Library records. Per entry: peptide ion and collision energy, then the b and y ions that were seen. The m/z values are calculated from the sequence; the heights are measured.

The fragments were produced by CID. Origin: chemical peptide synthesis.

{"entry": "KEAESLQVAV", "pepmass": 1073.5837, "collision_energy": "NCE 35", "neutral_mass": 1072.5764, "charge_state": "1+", "ions": [[329.182, 0.010, "b3"], [458.225, 0.040, "b4"], [529.334, 0.040, "y5"], [545.257, 0.020, "b5"], [658.341, 0.150, "b6"], [786.399, 0.230, "b7"], [885.468, 1.000, "b8"], [956.505, 0.720, "b9"]]}

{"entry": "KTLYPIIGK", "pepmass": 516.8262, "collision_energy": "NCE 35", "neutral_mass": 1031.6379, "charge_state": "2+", "ions": [[204.134, 0.100, "y2"], [230.150, 0.040, "b2"], [317.218, 0.100, "y3"], [343.234, 0.020, "b3"], [430.302, 0.010, "y4"], [443.773, 0.010, "b8^2"], [452.779, 0.010, "y8^2"], [506.297, 0.060, "b4"], [527.355, 0.270, "y5"], [690.419, 0.220, "y6"], [716.434, 0.070, "b6"], [803.503, 0.450, "y7"], [829.518, 0.140, "b7"], [886.540, 0.180, "b8"], [904.550, 1.000, "y8"]]}

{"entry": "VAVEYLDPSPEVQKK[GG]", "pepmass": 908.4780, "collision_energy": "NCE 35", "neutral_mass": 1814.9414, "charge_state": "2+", "ions": [[261.156, 0.020, "y1"], [389.251, 0.070, "y2"], [399.224, 0.020, "b4"], [517.309, 0.070, "y3"], [562.287, 0.080, "b5"], [616.378, 0.070, "y4"], [627.838, 0.030, "y10^2"], [675.371, 0.150, "b6"], [709.370, 0.040, "y11^2"], [745.420, 0.040, "y5"], [773.891, 0.080, "y12^2"], [778.404, 0.020, "b14^2"], [790.398, 0.470, "b7"], [823.425, 0.090, "y13^2"], [842.473, 0.150, "y6"], [858.944, 0.030, "y14^2"], [887.451, 0.070, "b8"], [929.505, 0.030, "y7"], [974.483, 0.050, "b9"], [1026.558, 1.000, "y8"], [1141.585, 0.260, "y9"], [1200.578, 0.030, "b11"], [1254.669, 0.110, "y10"], [1299.647, 0.080, "b12"], [1417.732, 0.050, "y11"], [1427.705, 0.050, "b13"], [1546.775, 0.020, "y12"], [1555.800, 0.040, "b14"]]}

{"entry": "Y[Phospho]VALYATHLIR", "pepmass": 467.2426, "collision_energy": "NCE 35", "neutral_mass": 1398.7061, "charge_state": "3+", "ions": [[320.200, 0.020, "y5^2"], [343.105, 0.120, "b2"], [355.719, 0.090, "y6^2"], [414.142, 0.090, "b3"], [437.251, 0.220, "y7^2"], [493.793, 0.300, "y8^2"], [527.227, 0.040, "b4"], [529.311, 1.000, "y9^2"], [538.346, 0.010, "y4"], [578.846, 0.010, "y10^2"], [690.290, 0.030, "b5"]]}

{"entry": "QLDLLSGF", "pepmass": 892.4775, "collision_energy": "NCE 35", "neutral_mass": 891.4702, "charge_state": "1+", "ions": [[310.140, 0.080, "y3"], [357.177, 0.160, "b3"], [423.224, 0.080, "y4"], [470.261, 0.250, "b4"], [536.308, 0.040, "y5"], [583.345, 0.810, "b5"], [651.335, 0.090, "y6"], [670.377, 0.660, "b6"], [727.398, 1.000, "b7"], [764.419, 0.010, "y7"]]}

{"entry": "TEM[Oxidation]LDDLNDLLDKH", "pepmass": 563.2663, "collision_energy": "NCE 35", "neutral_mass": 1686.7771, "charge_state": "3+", "ions": [[231.098, 0.135, "b2"], [284.172, 0.045, "y2"], [313.187, 0.022, "y5^2"], [370.701, 0.011, "y6^2"], [378.133, 0.034, "b3"], [399.199, 0.034, "y3"], [427.722, 0.022, "y7^2"], [484.264, 0.112, "y8^2"], [491.217, 0.056, "b4"], [512.283, 0.079, "y4"], [541.777, 0.371, "y9^2"], [599.291, 0.292, "y10^2"], [606.244, 0.034, "b5"], [625.367, 0.034, "y5"], [655.833, 0.281, "y11^2"], [721.271, 0.079, "b6"], [729.351, 1.000, "y12^2"], [740.394, 0.034, "y6"], [766.861, 0.034, "b13^2"], [793.872, 0.079, "y13^2"], [854.437, 0.022, "y7"], [967.521, 0.011, "y8"], [1063.425, 0.011, "b9"]]}

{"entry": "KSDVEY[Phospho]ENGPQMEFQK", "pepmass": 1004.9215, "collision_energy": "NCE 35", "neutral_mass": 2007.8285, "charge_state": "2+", "ions": [[331.161, 0.050, "b3"], [422.240, 0.180, "y3"], [430.230, 0.060, "b4"], [523.197, 0.020, "b8^2"], [539.753, 0.010, "y9^2"], [551.282, 0.200, "y4"], [559.272, 0.130, "b5"], [664.264, 0.010, "b11^2"], [682.323, 0.180, "y5"], [725.789, 0.050, "y11^2"], [729.784, 0.040, "b12^2"], [790.310, 0.020, "y12^2"], [794.305, 0.050, "b13^2"], [802.302, 0.170, "b6"], [810.381, 0.070, "y6"], [839.845, 0.080, "y13^2"], [867.839, 0.060, "b14^2"], [897.358, 0.050, "y14^2"], [907.434, 0.370, "y7"], [931.344, 0.440, "b7"], [931.869, 0.220, "b15^2"], [940.874, 0.270, "y15^2"], [964.456, 1.000, "y8"], [1045.387, 0.310, "b8"], [1078.499, 0.390, "y9"], [1102.409, 0.180, "b9"], [1199.462, 0.020, "b10"], [1207.541, 0.250, "y10"], [1327.520, 0.130, "b11"], [1450.571, 0.350, "y11"], [1458.561, 0.230, "b12"], [1579.613, 0.120, "y12"], [1587.603, 0.300, "b13"], [1678.682, 0.160, "y13"], [1734.672, 0.200, "b14"], [1793.709, 0.070, "y14"], [1862.730, 0.090, "b15"], [1880.741, 0.070, "y15"]]}

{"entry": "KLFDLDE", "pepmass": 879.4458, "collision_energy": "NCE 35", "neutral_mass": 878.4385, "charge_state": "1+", "ions": [[263.087, 0.030, "y2"], [376.171, 0.210, "y3"], [389.255, 0.120, "b3"], [491.198, 0.230, "y4"], [504.282, 0.430, "b4"], [617.366, 0.550, "b5"], [638.267, 0.140, "y5"], [732.393, 1.000, "b6"], [751.351, 0.130, "y6"]]}

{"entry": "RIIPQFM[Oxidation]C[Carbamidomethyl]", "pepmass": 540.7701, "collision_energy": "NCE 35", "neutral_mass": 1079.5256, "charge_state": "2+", "ions": [[179.048, 0.020, "y1"], [270.192, 0.010, "b2"], [326.084, 0.040, "y2"], [383.277, 1.000, "b3"], [451.749, 0.030, "b7^2"], [473.152, 0.060, "y3"], [480.329, 0.020, "b4"], [608.388, 0.040, "b5"], [698.264, 0.790, "y5"], [755.456, 0.040, "b6"], [811.348, 0.030, "y6"], [902.492, 0.030, "b7"]]}

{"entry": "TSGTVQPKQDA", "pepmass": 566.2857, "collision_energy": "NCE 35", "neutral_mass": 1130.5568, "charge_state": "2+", "ions": [[189.087, 0.060, "b2"], [205.082, 0.090, "y2"], [333.140, 0.040, "y3"], [347.156, 0.090, "b4"], [400.219, 0.010, "b8^2"], [446.225, 0.160, "b5"], [461.235, 0.050, "y4"], [464.248, 0.050, "b9^2"], [472.246, 0.120, "y9^2"], [515.762, 0.030, "y10^2"], [521.762, 0.690, "b10^2"], [558.288, 1.000, "y5"], [574.283, 0.060, "b6"], [686.347, 0.190, "y6"], [785.415, 0.110, "y7"], [799.431, 0.060, "b8"], [886.463, 0.020, "y8"], [927.489, 0.080, "b9"], [943.484, 0.070, "y9"]]}

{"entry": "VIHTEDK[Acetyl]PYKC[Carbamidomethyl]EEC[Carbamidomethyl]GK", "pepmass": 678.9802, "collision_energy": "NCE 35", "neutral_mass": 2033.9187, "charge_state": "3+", "ions": [[350.219, 0.147, "b3"], [364.165, 0.059, "y3"], [451.266, 0.029, "b4"], [493.208, 0.029, "y4"], [580.309, 0.029, "b5"], [585.750, 0.088, "y9^2"], [670.802, 0.794, "y10^2"], [695.336, 0.176, "b6"], [728.316, 0.147, "y11^2"], [782.281, 0.118, "y6"], [792.837, 0.206, "y12^2"], [836.388, 0.059, "b13^2"], [843.361, 1.000, "y13^2"], [865.441, 0.059, "b7"], [911.890, 0.941, "y14^2"], [944.914, 0.029, "b15^2"], [1125.557, 0.029, "b9"], [1170.492, 0.029, "y9"]]}

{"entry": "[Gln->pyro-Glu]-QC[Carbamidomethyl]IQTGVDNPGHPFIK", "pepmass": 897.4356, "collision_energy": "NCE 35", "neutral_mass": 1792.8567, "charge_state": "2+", "ions": [[260.197, 0.030, "y2"], [272.070, 0.050, "b2"], [385.154, 0.230, "b3"], [407.265, 0.140, "y3"], [455.251, 0.060, "y8^2"], [504.318, 1.000, "y4"], [512.764, 0.090, "y9^2"], [513.213, 0.120, "b4"], [562.298, 0.030, "y10^2"], [590.809, 0.030, "y11^2"], [614.260, 0.330, "b5"], [641.377, 0.210, "y5"], [671.282, 0.150, "b6"], [694.307, 0.030, "b13^2"], [698.398, 0.270, "y6"], [705.362, 0.070, "y13^2"], [761.904, 0.060, "y14^2"], [767.841, 0.100, "b14^2"], [770.350, 0.260, "b7"], [795.451, 0.920, "y7"], [824.383, 0.130, "b15^2"], [841.920, 0.060, "y15^2"], [885.377, 0.020, "b8"], [909.494, 0.560, "y8"], [999.420, 0.050, "b9"], [1024.521, 0.840, "y9"], [1096.473, 0.040, "b10"], [1123.589, 0.170, "y10"], [1153.494, 0.020, "b11"], [1180.611, 0.600, "y11"], [1281.659, 0.440, "y12"], [1290.553, 0.940, "b12"], [1387.606, 0.120, "b13"], [1409.717, 0.030, "y13"], [1534.674, 0.050, "b14"], [1647.758, 0.200, "b15"]]}